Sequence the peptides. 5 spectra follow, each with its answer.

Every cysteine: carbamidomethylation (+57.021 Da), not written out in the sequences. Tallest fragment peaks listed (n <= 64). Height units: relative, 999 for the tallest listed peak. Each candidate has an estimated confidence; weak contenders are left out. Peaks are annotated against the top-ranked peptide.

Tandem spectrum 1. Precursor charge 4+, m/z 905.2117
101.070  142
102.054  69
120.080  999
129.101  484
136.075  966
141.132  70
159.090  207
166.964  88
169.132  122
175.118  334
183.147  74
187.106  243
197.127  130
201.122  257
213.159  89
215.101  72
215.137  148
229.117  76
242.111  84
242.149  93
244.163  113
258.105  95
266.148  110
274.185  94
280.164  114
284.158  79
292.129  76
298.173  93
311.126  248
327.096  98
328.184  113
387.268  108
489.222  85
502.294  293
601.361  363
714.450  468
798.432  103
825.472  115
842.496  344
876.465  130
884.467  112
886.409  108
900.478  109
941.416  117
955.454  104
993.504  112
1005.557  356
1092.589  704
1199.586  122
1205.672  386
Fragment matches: 101.070 Imm-Q | 102.054 Imm-E | 136.075 Imm-Y | 159.090 Imm-W | 175.118 y1 | 187.106 int. VD-CO | 197.127 int. LT-H2O | 201.122 int. SL | 213.159 int. VI | 215.101 int. VD | 215.137 int. LT | 229.117 int. DI | 242.149 int. QL | 258.105 int. AEG | 274.185 y2 | 292.129 int. YQ | 328.184 int. LVD | 387.268 y3 | 502.294 y4 | 601.361 y5 | 714.450 y6 | 825.472 y7-NH3 | 842.496 y7 | 1005.557 y8 | 1092.589 y9 | 1205.672 y10
Plausible peptides:
#1 WTSMGVDSLLTGTITQNAEGSYVISYQLVDIVR isolated at M+1 - 85%
#2 something unlisted - 15%
Mods: none

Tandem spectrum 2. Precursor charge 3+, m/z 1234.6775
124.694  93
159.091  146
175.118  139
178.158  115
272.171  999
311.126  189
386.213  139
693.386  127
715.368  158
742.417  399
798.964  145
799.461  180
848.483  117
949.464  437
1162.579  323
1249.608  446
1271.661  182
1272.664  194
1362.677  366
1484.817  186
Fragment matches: 159.091 Imm-W | 175.118 y1 | 272.171 y2 | 386.213 y3 | 715.368 y6 | 949.464 y8 | 1162.579 y10 | 1249.608 y11 | 1271.661 b11 | 1272.664 b11 isotope | 1362.677 y12
Plausible peptides:
#1 IPDPAILFFWALVIVWVSSALLSNVSFDLTNPR isolated at M+1 - 90%
Mods: none

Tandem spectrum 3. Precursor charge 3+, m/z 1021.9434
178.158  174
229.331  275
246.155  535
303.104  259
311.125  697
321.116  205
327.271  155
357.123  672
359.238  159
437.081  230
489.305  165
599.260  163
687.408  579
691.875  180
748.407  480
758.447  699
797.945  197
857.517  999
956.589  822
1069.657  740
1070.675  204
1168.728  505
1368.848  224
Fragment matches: 246.155 y2 | 359.238 y3 | 687.408 y6 | 758.447 y7 | 857.517 y8 | 956.589 y9 | 1069.657 y10 | 1168.728 y11 | 1368.848 y13
Plausible peptides:
#1 VGISPEVNALATVMLVVSLVLVVASQLLAR isolated at M+2 - 90%
Mods: none

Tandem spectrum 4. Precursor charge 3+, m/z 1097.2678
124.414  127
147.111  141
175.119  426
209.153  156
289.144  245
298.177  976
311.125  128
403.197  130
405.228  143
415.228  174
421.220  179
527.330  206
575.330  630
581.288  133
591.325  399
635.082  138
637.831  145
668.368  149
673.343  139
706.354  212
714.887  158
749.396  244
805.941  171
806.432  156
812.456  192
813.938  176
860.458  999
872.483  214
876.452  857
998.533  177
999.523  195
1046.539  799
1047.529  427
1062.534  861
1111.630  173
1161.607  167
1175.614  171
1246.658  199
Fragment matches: 175.119 y1 | 421.220 y3 | 527.330 y5-CH4SO | 591.325 y5 | 706.354 y6 | 812.456 y8-CH4SO | 876.452 y8 | 998.533 y9-CH4SO | 1062.534 y9 | 1175.614 y10 | 1246.658 y11
Plausible peptides:
#1 QETMQTTLIVLAVSIVMALALWGIDGIM(ox)VR isolated at M+1 - 90%
Mods: oxidation on M28

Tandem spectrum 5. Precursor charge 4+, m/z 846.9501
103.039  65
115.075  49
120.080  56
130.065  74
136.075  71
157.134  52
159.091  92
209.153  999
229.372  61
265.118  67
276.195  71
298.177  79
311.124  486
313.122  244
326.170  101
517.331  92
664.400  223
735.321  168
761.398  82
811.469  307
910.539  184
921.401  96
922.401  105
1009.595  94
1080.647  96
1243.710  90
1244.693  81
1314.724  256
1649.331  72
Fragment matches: 120.080 Imm-F | 136.075 Imm-Y | 159.091 Imm-W | 265.118 a2 | 326.170 int. PID | 517.331 y5 | 664.400 y6 | 735.321 b6 | 811.469 y7 | 910.539 y8 | 921.401 b7 | 922.401 b7 isotope | 1009.595 y9 | 1080.647 y10 | 1243.710 y11 | 1314.724 y12
Plausible peptides:
#1 EYAELEWPIDIAIAAVWVAYAVVFFGTLVK isolated at M+1 - 90%
Mods: none

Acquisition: Biological source: Vibrio cholerae O1 biovar El Tor str. N16961. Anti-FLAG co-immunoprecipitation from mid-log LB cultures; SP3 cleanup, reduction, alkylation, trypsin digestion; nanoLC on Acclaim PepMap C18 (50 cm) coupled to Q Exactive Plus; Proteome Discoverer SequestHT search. Enzyme used for proteolysis: trypsin. Spectra were recorded on Q Exactive Plus using HCD fragmentation.